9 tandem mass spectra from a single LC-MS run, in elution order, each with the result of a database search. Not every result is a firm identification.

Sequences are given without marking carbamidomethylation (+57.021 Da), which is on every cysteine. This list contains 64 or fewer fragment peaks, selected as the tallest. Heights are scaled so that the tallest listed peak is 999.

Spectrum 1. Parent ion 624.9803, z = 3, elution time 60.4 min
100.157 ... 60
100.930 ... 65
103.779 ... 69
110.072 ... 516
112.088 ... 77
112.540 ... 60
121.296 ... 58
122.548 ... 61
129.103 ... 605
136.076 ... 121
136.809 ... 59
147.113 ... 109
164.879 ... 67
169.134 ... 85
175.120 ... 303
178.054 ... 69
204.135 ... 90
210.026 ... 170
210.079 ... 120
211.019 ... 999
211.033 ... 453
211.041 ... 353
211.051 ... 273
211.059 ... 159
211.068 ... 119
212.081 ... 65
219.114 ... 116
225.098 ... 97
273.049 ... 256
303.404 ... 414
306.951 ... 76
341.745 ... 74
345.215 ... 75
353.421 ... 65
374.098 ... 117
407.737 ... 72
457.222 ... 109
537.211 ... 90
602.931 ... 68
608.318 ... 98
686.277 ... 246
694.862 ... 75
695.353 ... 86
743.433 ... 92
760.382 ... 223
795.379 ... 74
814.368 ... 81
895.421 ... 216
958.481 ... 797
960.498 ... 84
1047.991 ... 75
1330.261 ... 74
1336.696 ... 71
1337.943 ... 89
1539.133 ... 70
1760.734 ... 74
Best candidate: HSSTSGEKVPTPCQSLR isolated at M+2, probable, 90%
Theoretical neutral mass: 1869.9003 Da | Order taken from the database: H1-S2, S3-E7, P10-T11, P12-L16
Ions assigned: [(175.120, "y1"), (760.382, "y6"), (958.481, "y8"), (225.098, "b2"), (686.277, "b7"), (814.368, "b8"), (457.222, "b9++"), (895.421, "b9-H2O"), (110.072, "H immonium"), (112.088, "R-NH3 immonium")]

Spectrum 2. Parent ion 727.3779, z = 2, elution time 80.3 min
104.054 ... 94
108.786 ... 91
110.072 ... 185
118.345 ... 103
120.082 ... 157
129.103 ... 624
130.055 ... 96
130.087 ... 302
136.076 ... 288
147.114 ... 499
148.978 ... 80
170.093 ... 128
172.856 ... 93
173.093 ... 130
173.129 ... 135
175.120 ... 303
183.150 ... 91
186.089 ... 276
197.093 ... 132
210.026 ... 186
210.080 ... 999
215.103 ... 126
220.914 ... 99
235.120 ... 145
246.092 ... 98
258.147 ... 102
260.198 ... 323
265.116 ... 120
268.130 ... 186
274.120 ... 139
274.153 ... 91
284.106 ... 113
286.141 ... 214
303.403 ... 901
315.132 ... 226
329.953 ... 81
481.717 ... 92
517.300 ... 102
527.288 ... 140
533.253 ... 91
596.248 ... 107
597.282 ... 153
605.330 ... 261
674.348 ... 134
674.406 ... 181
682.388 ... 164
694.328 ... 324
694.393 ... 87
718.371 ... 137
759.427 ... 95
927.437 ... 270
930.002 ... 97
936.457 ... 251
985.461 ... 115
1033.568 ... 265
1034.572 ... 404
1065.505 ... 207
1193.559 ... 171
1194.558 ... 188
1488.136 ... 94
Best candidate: HRDLGDLEEQLK isolated at M+1, likely, 75%
Ions assigned: [(147.114, "y1"), (260.198, "y2"), (517.300, "y4"), (759.427, "y6"), (694.328, "b6"), (936.457, "b8"), (1065.505, "b9"), (533.253, "b9++"), (1193.559, "b10"), (597.282, "b10++"), (129.103, "y1-H2O"), (130.087, "y1-NH3"), (718.371, "p-NH3++"), (286.141, "internal-DLG"), (110.072, "H immonium"), (1194.558, "b10 13C")]

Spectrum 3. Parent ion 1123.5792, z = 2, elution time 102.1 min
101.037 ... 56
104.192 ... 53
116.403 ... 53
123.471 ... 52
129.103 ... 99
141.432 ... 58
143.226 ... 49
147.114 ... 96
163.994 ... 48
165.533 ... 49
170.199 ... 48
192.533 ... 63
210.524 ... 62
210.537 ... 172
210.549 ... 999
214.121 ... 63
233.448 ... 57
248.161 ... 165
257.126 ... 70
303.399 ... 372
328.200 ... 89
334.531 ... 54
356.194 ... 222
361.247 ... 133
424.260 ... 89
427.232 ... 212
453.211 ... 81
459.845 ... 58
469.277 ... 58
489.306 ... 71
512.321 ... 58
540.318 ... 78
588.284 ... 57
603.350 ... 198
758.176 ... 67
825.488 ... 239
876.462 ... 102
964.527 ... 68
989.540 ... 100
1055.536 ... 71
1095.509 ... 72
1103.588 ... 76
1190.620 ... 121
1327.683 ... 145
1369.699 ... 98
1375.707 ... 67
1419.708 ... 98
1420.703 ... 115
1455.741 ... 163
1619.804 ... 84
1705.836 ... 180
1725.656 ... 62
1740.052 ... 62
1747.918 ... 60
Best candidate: AAGGVALSYGAHSNLCINQLTK isolated at M+1, confident, 99%
Theoretical neutral mass: 2244.1321 Da | Order taken from the database: A1-G4, S8-Y9, G10-A11, C16-I17
Ions assigned: [(147.114, "y1"), (248.161, "y2"), (361.247, "y3"), (489.306, "y4"), (603.350, "y5"), (876.462, "y7"), (989.540, "y8"), (1103.588, "y9"), (1190.620, "y10"), (1327.683, "y11"), (1455.741, "y13"), (1705.836, "y15"), (257.126, "b4"), (356.194, "b5"), (427.232, "b6"), (540.318, "b7"), (1055.536, "b12"), (1369.699, "b15"), (129.103, "y1-H2O"), (328.200, "a5"), (512.321, "a7"), (214.121, "internal-GGV"), (469.277, "internal-INQL")]

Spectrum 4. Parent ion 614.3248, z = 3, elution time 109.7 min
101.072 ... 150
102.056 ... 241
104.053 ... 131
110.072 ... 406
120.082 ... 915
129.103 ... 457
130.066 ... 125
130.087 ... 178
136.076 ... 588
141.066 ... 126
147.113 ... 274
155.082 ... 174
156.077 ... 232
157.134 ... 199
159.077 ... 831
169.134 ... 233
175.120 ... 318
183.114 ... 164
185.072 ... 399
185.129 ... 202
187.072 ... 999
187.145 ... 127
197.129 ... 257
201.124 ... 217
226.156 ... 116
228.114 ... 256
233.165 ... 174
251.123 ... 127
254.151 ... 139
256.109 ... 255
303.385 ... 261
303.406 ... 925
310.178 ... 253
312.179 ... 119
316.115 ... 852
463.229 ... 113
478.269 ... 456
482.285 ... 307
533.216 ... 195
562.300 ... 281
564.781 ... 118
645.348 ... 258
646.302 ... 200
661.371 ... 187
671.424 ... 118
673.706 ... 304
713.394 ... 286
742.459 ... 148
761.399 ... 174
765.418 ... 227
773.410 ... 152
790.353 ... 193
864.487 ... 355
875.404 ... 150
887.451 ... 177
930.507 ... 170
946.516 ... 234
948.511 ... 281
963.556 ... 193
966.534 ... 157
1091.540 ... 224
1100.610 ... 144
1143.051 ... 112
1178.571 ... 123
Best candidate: DAEVPVEHVVSSLPAYK isolated at M+1, confident, 99%
Theoretical neutral mass: 1838.9414 Da | Order taken from the database: D1-A2, P5-E7, S11-L13, P14-A15
Ions assigned: [(147.113, "y1"), (310.178, "y2"), (478.269, "y4"), (765.418, "y7"), (864.487, "y8"), (963.556, "y9"), (482.285, "y9++"), (1100.610, "y10"), (713.394, "y13++"), (187.072, "b2"), (316.115, "b3"), (129.103, "y1-H2O"), (130.087, "y1-NH3"), (159.077, "a2"), (463.229, "internal-PVEH"), (562.300, "internal-PVEHV"), (661.371, "internal-PVEHVV"), (102.056, "E immonium"), (110.072, "H immonium"), (136.076, "Y immonium")]

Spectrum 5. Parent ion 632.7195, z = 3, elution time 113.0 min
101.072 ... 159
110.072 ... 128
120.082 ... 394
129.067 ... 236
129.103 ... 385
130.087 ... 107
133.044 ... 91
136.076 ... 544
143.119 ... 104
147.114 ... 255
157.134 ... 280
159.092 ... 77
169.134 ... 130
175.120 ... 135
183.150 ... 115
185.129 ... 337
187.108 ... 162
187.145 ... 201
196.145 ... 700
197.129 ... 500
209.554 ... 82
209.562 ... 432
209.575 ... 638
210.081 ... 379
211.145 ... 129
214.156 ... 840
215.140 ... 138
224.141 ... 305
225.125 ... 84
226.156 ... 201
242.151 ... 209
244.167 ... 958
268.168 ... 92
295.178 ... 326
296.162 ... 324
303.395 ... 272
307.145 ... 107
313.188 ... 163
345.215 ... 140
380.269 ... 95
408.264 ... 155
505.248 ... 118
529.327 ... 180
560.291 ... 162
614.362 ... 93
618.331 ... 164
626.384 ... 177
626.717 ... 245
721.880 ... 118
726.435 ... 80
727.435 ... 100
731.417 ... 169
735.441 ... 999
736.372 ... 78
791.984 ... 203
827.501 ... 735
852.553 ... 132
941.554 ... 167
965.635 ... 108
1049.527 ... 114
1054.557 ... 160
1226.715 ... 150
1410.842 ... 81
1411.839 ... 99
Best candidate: QIALPFRKPLILCTPK isolated at M+1, confident, 99%
Theoretical neutral mass: 1894.1226 Da | Order taken from the database: Q1-I2, P5-K8, P9-L10
Ions assigned: [(147.114, "y1"), (244.167, "y2"), (345.215, "y3"), (505.248, "y4"), (618.331, "y5"), (731.417, "y6"), (941.554, "y8"), (735.441, "y12++"), (791.984, "y13++"), (827.501, "y14++"), (242.151, "b2"), (313.188, "b3"), (129.103, "y1-H2O"), (130.087, "y1-NH3"), (226.156, "y2-H2O"), (726.435, "y12-H2O++"), (224.141, "b2-H2O"), (225.125, "b2-NH3"), (295.178, "b3-H2O"), (296.162, "b3-NH3"), (408.264, "b4-H2O"), (101.072, "a1"), (214.156, "a2"), (626.384, "p-H2O+++"), (157.134, "internal-IA-CO"), (183.150, "internal-LP-CO"), (185.129, "internal-IA"), (211.145, "internal-LP"), (529.327, "internal-PFRK"), (120.082, "F immonium"), (133.044, "C(cam) immonium"), (626.717, "p-H2O+++ 13C")]

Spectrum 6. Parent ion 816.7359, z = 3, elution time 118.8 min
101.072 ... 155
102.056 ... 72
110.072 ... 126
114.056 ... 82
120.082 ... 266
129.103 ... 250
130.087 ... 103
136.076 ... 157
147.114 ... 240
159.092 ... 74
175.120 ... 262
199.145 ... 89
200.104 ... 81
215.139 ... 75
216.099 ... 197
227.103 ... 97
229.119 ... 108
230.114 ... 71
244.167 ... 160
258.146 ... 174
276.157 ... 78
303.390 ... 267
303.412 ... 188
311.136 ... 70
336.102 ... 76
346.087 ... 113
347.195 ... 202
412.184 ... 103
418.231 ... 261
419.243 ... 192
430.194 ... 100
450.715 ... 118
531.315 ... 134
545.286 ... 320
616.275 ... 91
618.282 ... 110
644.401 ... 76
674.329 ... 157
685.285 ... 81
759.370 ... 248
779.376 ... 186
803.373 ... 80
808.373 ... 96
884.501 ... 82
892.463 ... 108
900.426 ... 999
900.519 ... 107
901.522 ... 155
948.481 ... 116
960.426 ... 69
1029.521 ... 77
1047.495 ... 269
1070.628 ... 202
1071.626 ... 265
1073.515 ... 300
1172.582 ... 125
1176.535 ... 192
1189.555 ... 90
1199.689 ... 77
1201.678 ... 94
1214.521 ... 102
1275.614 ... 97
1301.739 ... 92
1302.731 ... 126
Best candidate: VGESQDKDTLVVEFPEEPSWR isolated at M+1, confident, 99%
Theoretical neutral mass: 2446.1652 Da | Order taken from the database: V1-D8, P18-W20
Ions assigned: [(175.120, "y1"), (545.286, "y4"), (674.329, "y5"), (803.373, "y6"), (900.426, "y7"), (450.715, "y7++"), (1047.495, "y8"), (1176.535, "y9"), (1275.614, "y10"), (430.194, "b8++"), (960.426, "b9"), (1073.515, "b10"), (1172.582, "b11"), (129.103, "a2"), (258.146, "a3"), (101.072, "Q immonium"), (102.056, "E immonium"), (120.082, "F immonium"), (159.092, "W immonium")]

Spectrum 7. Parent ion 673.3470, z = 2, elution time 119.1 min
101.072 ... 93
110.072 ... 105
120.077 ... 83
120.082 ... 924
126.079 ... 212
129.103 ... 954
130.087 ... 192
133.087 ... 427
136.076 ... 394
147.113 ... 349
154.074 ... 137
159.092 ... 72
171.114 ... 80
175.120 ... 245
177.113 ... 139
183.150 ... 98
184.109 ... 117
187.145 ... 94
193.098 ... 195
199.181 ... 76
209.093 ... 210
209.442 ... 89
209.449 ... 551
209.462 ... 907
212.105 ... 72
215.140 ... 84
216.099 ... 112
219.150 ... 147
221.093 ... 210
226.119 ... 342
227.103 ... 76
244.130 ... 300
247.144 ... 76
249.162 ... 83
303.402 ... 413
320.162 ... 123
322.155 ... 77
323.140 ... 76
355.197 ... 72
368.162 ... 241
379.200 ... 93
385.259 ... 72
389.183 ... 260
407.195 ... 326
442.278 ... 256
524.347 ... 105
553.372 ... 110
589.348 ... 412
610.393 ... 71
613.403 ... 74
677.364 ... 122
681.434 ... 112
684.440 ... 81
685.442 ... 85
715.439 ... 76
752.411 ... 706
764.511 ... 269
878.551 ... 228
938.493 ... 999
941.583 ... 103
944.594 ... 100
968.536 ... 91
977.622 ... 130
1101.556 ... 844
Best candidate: DKYWYFGPLR isolated at M+1, confident, 99%
Theoretical neutral mass: 1343.6663 Da | Order taken from the database: D1-K2, P8-L9
Ions assigned: [(175.120, "y1"), (385.259, "y3"), (442.278, "y4"), (589.348, "y5"), (752.411, "y6"), (938.493, "y7"), (1101.556, "y8"), (244.130, "b2"), (407.195, "b3"), (226.119, "b2-H2O"), (227.103, "b2-NH3"), (389.183, "b3-H2O"), (379.200, "a3"), (368.162, "internal-YFG"), (120.082, "F immonium"), (136.076, "Y immonium"), (159.092, "W immonium")]

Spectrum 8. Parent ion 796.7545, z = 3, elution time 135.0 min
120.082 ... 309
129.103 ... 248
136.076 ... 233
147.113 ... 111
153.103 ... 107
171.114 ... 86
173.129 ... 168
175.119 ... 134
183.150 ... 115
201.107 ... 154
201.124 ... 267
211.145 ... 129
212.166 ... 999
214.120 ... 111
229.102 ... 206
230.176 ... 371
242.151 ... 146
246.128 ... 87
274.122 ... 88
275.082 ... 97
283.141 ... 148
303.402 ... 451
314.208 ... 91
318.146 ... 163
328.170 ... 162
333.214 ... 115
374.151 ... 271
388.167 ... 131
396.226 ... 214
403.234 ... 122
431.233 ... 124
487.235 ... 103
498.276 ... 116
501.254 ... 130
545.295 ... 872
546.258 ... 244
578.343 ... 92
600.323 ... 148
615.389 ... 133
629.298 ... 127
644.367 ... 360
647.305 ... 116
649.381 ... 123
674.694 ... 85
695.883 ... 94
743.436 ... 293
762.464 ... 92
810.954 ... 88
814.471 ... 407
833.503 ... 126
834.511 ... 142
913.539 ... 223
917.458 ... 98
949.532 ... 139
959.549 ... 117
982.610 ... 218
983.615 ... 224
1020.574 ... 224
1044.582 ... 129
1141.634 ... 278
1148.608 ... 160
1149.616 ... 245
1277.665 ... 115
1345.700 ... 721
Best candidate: VNCILPGYIDTPMVAVVPDSVK isolated at M+1, confident, 99%
Theoretical neutral mass: 2386.2276 Da | Order taken from the database: V1-N2, P6-Y8, I9-T11, P18-D19, S20-V21
Ions assigned: [(147.113, "y1"), (333.214, "y3"), (545.295, "y5"), (644.367, "y6"), (743.436, "y7"), (814.471, "y8"), (913.539, "y9"), (1044.582, "y10"), (1141.634, "y11"), (214.120, "b2"), (374.151, "b3"), (487.235, "b4"), (600.323, "b5"), (917.458, "b8"), (129.103, "y1-H2O"), (318.146, "internal-PGY"), (328.170, "internal-PMV"), (388.167, "internal-NCI"), (431.233, "internal-LPGY"), (498.276, "internal-PMVAV"), (501.254, "internal-NCIL"), (546.258, "internal-PGYID"), (647.305, "internal-PGYIDT"), (136.076, "Y immonium")]

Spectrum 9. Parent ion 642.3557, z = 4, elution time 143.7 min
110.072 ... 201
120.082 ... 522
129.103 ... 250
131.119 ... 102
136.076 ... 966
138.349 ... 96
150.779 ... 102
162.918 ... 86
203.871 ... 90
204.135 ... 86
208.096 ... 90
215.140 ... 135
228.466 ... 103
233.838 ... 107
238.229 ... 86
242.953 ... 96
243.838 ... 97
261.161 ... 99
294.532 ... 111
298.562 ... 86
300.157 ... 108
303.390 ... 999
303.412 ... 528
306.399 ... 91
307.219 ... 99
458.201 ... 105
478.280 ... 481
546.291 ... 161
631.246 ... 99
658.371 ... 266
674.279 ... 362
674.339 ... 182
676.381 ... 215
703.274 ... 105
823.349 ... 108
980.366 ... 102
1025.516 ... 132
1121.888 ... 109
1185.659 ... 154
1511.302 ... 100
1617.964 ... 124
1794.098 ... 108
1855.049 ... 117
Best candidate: HINLPTYGEIIQNAINKVLNDGK isolated at M+2, probable, 90%
Theoretical neutral mass: 2563.3758 Da | Order taken from the database: H1-L4, P5-T6, Y7-E9, I10-Q12, N13-V18, L19-D21, G22-K23
Ions assigned: [(204.135, "y2"), (546.291, "y5"), (1185.659, "y11"), (478.280, "b4"), (676.381, "b6"), (1025.516, "b9"), (129.103, "y1-H2O"), (658.371, "b6-H2O"), (300.157, "internal-GEI"), (110.072, "H immonium"), (136.076, "Y immonium")]

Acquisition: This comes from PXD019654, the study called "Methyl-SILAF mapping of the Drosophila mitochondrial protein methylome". Organism of origin: Drosophila melanogaster. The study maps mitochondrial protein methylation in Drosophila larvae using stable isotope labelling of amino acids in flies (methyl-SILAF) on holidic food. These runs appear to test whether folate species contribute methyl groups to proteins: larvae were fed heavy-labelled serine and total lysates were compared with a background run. The protease here was trypsin. The data were collected using HCD fragmentation.